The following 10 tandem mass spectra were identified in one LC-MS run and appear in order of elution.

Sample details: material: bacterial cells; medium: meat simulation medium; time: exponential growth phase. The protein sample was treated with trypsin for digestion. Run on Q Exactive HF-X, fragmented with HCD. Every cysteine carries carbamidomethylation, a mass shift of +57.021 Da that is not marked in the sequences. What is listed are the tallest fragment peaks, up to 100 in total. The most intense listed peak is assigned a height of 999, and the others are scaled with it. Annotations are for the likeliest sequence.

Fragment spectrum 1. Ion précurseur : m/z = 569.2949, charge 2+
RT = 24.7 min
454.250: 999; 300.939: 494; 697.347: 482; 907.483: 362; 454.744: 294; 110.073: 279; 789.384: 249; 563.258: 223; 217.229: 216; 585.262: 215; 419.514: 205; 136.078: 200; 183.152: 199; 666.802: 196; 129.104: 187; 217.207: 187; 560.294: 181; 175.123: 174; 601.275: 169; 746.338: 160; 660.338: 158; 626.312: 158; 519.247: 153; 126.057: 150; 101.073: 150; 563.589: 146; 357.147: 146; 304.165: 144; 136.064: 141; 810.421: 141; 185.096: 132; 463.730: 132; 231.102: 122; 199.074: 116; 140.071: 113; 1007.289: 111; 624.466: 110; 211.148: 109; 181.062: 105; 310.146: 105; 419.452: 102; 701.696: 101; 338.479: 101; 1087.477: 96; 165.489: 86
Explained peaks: 110.073 (immonium H); 175.123 (y1); 231.102 (b2); 310.146 (b3-H2O); 454.250 (y8^2); 560.294 (p-H2O^2); 626.312 (b6); 697.347 (y6); 810.421 (y7); 907.483 (y8)
Best match: ETPLANEHAR [very likely, 90%]
Error: +15.6 ppm | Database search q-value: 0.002

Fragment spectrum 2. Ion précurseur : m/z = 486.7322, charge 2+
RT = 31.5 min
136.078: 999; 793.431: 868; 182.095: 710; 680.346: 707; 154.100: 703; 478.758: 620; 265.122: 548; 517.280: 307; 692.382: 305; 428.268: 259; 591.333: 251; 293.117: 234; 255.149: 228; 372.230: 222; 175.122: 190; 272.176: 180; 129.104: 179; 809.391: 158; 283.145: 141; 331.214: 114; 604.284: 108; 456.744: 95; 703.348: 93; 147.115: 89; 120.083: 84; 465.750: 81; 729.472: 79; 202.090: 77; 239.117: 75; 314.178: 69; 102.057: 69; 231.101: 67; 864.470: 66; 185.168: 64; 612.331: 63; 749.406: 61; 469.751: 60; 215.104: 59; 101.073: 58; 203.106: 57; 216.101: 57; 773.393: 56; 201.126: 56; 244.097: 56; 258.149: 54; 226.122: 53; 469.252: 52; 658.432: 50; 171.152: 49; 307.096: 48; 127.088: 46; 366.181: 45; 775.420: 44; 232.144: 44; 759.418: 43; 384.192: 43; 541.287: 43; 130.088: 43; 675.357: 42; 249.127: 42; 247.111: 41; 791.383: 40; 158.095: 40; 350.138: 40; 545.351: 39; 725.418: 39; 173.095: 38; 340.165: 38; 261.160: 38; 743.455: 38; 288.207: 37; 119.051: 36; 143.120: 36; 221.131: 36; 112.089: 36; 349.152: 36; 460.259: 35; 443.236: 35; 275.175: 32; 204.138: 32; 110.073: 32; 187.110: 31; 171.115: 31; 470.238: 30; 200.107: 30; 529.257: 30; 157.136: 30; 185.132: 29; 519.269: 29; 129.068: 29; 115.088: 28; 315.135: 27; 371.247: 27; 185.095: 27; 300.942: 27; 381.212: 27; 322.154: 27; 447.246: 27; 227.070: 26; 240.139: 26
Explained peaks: 102.057 (immonium E); 112.089 (immonium R-NH3); 136.078 (immonium Y); 158.095 (y1-NH3); 175.122 (y1); 232.144 (y2); 265.122 (a2); 293.117 (b2); 331.214 (y3); 350.138 (EYG internal); 443.236 (y4-NH3); 460.259 (y4); 517.280 (y5); 680.346 (y6); 791.383 (y7-H2O); 809.391 (y7)
Best match: YEYGEVGR [near certain, 99%]
Error: +15.4 ppm | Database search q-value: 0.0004

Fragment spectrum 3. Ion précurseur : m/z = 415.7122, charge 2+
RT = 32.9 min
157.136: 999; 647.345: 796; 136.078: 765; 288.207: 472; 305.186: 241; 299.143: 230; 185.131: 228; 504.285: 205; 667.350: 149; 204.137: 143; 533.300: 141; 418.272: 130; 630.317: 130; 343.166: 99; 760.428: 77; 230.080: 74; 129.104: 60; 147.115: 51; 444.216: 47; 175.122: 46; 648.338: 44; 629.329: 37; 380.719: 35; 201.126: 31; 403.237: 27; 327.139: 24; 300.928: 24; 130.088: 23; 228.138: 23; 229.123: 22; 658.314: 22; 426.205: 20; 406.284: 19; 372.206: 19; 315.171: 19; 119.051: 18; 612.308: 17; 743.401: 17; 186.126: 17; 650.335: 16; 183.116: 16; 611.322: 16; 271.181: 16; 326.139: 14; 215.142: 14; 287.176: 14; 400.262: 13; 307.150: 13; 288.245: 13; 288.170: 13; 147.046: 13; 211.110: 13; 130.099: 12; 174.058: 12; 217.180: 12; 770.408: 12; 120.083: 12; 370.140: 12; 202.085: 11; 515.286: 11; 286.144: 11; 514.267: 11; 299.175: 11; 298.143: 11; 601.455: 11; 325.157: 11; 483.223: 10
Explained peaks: 129.104 (y1-H2O); 130.088 (y1-NH3); 136.078 (immonium Y); 147.115 (y1); 299.143 (a2); 327.139 (b2); 426.205 (b3); 483.223 (b4); 504.285 (y5); 667.350 (y6)
Best match: YYVGSNK [very likely, 95%]
Error: +15.4 ppm | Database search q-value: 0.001
Further peaks fit a co-eluting peptide: ALNDLTGK (2+), giving 185.131 (b2); 204.137 (y2); 299.175 (b3); 305.186 (y3); 418.272 (y4); 533.300 (y5); 647.345 (y6); 760.428 (y7)

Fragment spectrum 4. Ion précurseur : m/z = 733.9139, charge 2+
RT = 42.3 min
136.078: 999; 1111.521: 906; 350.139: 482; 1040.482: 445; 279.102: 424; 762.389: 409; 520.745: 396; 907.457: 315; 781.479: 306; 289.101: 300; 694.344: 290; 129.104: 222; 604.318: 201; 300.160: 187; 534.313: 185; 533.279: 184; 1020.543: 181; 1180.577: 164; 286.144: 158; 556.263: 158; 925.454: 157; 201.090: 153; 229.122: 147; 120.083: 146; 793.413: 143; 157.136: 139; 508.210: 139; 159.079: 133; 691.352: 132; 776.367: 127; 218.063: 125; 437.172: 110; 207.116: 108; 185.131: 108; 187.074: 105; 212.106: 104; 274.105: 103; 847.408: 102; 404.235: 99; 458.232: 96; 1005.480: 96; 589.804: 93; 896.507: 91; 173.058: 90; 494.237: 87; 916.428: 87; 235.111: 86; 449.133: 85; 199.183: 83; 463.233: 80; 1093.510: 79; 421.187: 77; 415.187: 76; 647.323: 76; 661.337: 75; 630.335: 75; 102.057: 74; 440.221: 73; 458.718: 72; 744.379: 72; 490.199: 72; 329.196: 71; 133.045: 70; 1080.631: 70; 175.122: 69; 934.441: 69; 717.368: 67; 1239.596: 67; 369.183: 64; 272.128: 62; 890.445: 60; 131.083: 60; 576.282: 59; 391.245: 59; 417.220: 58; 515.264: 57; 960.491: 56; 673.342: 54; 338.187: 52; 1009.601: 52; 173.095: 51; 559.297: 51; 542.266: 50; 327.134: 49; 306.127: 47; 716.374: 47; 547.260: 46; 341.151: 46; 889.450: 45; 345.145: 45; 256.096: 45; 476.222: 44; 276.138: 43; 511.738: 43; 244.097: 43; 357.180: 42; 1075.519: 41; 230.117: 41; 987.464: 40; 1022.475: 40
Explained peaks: 173.058 (b2); 175.122 (y1); 256.096 (b3-H2O); 274.105 (b3); 329.196 (y3); 369.183 (b4-H2O); 391.245 (y8^2); 440.221 (b5-H2O); 458.232 (b5); 781.479 (y8); 896.507 (y9); 1009.601 (y10); 1080.631 (y11)
Best match: DGTIAIDPGGKLPGR [very likely, 90%]
Error: +16.6 ppm | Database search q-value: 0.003
Further peaks fit a co-eluting peptide: CGACLNVCPVYR (2+), giving 218.063 (b2); 289.101 (b3); 338.187 (y2); 449.133 (b4); 534.313 (y4); 694.344 (y5); 793.413 (y6); 907.457 (y7); 1020.543 (y8); 1180.577 (y9)

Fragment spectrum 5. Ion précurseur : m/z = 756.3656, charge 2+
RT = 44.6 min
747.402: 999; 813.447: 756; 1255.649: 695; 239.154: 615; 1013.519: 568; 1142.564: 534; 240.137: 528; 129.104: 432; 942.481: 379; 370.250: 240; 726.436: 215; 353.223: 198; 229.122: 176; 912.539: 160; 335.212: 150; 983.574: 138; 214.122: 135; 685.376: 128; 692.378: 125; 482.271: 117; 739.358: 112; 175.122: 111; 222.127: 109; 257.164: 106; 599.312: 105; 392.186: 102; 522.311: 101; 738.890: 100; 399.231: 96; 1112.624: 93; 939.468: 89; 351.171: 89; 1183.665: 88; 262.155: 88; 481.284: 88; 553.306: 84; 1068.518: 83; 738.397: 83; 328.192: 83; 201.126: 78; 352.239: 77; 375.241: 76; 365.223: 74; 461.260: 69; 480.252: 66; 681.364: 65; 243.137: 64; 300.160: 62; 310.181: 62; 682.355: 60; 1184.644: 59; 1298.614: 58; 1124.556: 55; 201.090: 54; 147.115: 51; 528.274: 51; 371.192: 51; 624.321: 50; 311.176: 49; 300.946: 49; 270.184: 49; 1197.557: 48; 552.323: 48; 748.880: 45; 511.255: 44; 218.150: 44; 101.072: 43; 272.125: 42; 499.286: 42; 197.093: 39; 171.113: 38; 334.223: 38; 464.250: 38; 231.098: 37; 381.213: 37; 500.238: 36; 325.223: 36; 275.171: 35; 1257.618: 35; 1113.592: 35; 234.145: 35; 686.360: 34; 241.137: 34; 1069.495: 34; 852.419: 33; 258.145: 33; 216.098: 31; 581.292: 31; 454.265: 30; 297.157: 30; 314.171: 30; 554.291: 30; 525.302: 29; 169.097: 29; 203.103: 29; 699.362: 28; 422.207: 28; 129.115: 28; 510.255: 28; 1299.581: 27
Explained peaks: 101.072 (immonium Q); 129.104 (y1-H2O); 147.115 (y1); 197.093 (b2-NH3); 214.122 (b2); 257.164 (y2-H2O); 258.145 (y2-NH3); 275.171 (y2); 297.157 (b3-H2O); 461.260 (y3); 624.321 (y4); 739.358 (y5); 939.468 (y7); 1068.518 (y8); 1197.557 (y9); 1298.614 (y10)
Best match: VNTEESLDYWQK [very likely, 90%]
Error: +15.0 ppm | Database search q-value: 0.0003
Further peaks fit a co-eluting peptide: EVVAEAVSPAAAAAVR (2+), giving 175.122 (y1); 229.122 (b2); 328.192 (b3); 399.231 (b4); 528.274 (b5); 599.312 (b6); 726.436 (y8); 912.539 (y10); 983.574 (y11); 1112.624 (y12); 1183.665 (y13)

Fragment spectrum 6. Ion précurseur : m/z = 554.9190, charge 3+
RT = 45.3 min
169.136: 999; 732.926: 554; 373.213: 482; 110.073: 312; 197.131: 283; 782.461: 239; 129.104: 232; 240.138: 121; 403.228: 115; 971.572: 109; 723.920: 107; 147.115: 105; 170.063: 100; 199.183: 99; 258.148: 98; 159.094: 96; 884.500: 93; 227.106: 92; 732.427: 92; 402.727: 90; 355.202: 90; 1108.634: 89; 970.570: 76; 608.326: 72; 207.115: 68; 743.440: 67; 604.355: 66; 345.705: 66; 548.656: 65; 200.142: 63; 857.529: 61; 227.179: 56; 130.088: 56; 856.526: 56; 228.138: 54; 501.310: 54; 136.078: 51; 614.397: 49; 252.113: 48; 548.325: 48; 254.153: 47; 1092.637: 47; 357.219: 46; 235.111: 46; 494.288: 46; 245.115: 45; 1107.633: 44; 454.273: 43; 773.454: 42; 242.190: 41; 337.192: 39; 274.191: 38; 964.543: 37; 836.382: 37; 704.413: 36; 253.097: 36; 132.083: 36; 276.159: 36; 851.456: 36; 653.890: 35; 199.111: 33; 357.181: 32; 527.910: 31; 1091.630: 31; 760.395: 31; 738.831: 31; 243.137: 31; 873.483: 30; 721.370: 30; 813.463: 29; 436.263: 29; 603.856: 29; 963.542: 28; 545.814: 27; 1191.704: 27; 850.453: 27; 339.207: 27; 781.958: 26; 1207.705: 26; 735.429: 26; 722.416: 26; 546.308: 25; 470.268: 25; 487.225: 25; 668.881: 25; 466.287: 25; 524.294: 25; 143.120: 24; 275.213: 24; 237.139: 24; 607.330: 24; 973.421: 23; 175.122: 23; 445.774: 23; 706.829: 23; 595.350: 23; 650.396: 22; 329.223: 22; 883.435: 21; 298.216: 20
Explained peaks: 110.073 (immonium H); 159.094 (immonium W); 175.122 (y1); 487.225 (y7^2); 706.829 (y11-CH4SO^2); 738.831 (y11^2); 836.382 (y6)
Best match: WM(ox)ENIHDWCISR [very likely, 90%]
Error: +16.4 ppm | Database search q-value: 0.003

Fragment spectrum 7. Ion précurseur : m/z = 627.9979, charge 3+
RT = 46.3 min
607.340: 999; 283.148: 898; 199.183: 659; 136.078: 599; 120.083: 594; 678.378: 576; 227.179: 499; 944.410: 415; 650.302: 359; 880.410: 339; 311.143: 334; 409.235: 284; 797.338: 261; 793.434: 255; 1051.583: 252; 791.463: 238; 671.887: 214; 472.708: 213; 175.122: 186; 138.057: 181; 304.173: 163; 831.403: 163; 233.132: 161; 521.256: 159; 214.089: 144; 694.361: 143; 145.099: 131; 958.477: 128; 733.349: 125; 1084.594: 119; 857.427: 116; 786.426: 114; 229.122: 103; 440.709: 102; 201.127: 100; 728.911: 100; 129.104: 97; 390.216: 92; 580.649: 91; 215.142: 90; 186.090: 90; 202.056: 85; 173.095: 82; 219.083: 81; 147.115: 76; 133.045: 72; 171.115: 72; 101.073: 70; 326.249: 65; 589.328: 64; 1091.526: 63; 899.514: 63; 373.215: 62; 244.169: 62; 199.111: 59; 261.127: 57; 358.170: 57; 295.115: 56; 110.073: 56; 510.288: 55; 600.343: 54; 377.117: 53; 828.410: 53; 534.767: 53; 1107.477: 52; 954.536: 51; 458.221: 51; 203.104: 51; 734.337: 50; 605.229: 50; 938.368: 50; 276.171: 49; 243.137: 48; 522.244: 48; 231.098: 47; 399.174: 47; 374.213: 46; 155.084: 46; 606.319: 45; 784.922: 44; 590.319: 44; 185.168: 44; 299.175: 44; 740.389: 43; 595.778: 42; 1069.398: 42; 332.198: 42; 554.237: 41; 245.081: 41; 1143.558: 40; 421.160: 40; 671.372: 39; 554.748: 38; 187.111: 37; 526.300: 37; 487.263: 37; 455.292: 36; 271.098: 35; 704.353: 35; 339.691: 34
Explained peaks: 110.073 (immonium H); 133.045 (immonium C(cam)); 136.078 (immonium Y); 175.122 (y1); 199.183 (a2); 227.179 (b2); 304.173 (y5^2); 326.249 (b3); 339.691 (y6^2); 374.213 (PYL internal); 377.117 (TDC internal); 409.235 (y3); 421.160 (CPY internal); 455.292 (b4); 510.288 (y4); 526.300 (y9^2); 589.328 (y5-H2O); 590.319 (y5-NH3); 607.340 (y5); 671.372 (b6); 678.378 (y6); 791.463 (y7); 828.410 (y14^2); 831.403 (b7); 954.536 (y8); 1051.583 (y9); 1091.526 (b9)
Best match: LLVETDCPYLAPTPHR [near certain, 99%]
Error: +14.0 ppm | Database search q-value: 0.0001
Further peaks fit a co-eluting peptide: FYFM(ox)EMNTR (2+), giving 276.171 (y2); 311.143 (b2); 390.216 (y3); 521.256 (y4); 650.302 (y5); 797.338 (y6); 944.410 (y7); 1107.477 (y8)

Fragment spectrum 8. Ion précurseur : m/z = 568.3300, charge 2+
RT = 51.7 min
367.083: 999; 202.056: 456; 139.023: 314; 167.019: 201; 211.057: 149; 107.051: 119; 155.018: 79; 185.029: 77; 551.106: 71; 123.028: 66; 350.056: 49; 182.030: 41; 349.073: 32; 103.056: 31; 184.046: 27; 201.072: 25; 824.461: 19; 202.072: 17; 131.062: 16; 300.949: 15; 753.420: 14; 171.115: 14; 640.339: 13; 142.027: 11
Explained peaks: 171.115 (a2); 640.339 (y6); 753.420 (y7); 824.461 (y8)
Best match: TPLALFSATSK [very likely, 90%]
Error: +14.9 ppm | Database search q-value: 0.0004

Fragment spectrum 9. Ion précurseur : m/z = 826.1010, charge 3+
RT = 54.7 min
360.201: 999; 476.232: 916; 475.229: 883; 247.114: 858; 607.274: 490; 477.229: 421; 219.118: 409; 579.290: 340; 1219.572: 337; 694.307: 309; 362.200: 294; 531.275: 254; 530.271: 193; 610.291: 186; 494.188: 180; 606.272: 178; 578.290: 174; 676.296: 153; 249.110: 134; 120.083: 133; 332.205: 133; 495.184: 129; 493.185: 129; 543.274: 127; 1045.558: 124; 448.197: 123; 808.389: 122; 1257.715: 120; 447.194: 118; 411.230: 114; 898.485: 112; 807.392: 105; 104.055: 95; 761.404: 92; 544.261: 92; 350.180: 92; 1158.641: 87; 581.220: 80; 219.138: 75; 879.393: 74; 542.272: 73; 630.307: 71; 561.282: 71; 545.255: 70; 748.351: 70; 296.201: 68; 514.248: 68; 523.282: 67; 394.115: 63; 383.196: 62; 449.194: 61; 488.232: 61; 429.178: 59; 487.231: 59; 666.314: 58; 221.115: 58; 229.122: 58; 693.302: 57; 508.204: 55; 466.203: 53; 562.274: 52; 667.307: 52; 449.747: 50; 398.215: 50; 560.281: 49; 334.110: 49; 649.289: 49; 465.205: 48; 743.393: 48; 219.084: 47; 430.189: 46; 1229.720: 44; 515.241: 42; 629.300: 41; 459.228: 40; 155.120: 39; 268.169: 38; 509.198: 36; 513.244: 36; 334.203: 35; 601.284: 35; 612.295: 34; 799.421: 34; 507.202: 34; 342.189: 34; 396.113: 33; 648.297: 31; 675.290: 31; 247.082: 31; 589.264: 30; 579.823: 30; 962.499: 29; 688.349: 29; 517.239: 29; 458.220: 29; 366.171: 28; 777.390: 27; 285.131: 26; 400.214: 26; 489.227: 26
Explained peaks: 104.055 (immonium M); 120.083 (immonium F); 400.214 (b7^2); 449.747 (b8^2); 523.282 (b9^2); 579.823 (b10^2); 601.284 (y12-H2O^2); 610.291 (y12^2); 748.351 (y7); 799.421 (b7); 879.393 (y8); 898.485 (b8); 1045.558 (b9); 1158.641 (b10); 1219.572 (y12); 1229.720 (a11); 1257.715 (b11)
Best match: RLQNETGVFLVPGSVMGCEGGLR [very likely, 90%]
Error: +18.1 ppm | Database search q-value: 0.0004

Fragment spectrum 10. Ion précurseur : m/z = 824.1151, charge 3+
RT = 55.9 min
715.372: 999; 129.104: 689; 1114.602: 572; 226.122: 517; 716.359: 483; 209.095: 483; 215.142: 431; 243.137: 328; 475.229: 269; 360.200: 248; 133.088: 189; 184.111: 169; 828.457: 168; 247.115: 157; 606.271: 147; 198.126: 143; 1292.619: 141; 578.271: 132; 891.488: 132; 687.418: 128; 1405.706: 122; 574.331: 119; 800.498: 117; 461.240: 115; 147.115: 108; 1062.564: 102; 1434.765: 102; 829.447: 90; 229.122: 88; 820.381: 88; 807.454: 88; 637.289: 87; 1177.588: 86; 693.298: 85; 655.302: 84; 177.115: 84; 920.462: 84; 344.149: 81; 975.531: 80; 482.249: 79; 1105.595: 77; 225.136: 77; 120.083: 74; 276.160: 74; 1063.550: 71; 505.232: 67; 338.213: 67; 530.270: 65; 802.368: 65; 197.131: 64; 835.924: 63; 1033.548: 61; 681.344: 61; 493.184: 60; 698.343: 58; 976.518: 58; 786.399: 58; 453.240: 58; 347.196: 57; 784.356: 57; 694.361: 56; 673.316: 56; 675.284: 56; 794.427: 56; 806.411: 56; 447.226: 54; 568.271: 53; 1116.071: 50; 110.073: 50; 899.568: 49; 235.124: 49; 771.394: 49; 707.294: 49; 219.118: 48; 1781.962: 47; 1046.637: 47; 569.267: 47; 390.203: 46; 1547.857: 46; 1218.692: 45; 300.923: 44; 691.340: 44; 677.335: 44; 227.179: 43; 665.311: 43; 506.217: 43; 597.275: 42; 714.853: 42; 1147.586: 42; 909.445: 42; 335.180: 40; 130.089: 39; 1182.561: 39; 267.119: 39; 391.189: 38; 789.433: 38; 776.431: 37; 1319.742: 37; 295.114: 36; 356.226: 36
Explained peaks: 110.073 (immonium H); 120.083 (immonium F); 129.104 (y1-H2O); 130.089 (y1-NH3); 147.115 (y1); 225.136 (b2-H2O); 226.122 (b2-NH3); 276.160 (y2); 347.196 (y3); 453.240 (b8-H2O^2); 461.240 (y4); 574.331 (y5); 681.344 (PTFTPH internal); 687.418 (y6); 786.399 (b14^2); 800.498 (y7); 835.924 (b15^2); 891.488 (y16^2); 899.568 (y8); 1046.637 (y9); 1062.564 (b19^2); 1105.595 (y20-H2O^2); 1114.602 (y20^2); 1218.692 (y11); 1319.742 (y12); 1434.765 (y13); 1547.857 (y14); 1781.962 (y16)
Best match: NKPTFTPHIDTGDFVIIINAEK [near certain, 99%]
Error: +13.4 ppm | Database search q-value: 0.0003
Further peaks fit a co-eluting peptide: EILDDSFIPIDNEK (2+), giving 243.137 (b2); 390.203 (y3); 505.232 (y4); 673.316 (b6); 715.372 (y6); 820.381 (b7); 828.457 (y7); 975.531 (y8); 1177.588 (y10); 1292.619 (y11); 1405.706 (y12)